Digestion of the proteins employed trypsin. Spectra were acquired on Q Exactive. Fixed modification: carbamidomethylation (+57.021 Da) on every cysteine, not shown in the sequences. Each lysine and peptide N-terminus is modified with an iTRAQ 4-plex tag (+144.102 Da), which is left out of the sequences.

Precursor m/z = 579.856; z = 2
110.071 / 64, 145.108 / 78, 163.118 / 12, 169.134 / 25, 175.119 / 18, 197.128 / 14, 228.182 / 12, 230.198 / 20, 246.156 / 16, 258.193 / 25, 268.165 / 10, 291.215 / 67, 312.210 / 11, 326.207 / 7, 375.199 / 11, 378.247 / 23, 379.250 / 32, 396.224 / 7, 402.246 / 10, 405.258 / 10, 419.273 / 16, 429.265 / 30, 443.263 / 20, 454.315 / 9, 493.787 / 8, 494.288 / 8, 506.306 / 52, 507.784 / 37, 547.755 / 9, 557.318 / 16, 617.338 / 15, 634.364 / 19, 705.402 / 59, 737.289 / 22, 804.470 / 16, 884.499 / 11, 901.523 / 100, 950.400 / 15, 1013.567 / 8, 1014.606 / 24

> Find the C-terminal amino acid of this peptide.
Lysine, symbol K.

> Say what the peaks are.
291.215: y1, 419.273: y2, 506.306: y3, 634.364: y4, 705.402: y5, 804.470: y6, 901.523: y7, 258.193: b1, 454.315: b3, 402.246: y2-NH3, 617.338: y4-NH3, 884.499: y7-NH3, 230.198: a1, 169.134: int(PV-CO), 197.128: int(PV), 268.165: int(PVA), 396.224: int(PVAQ), 145.108: whole tag

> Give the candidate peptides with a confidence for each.
LPVAQSQK - 0.99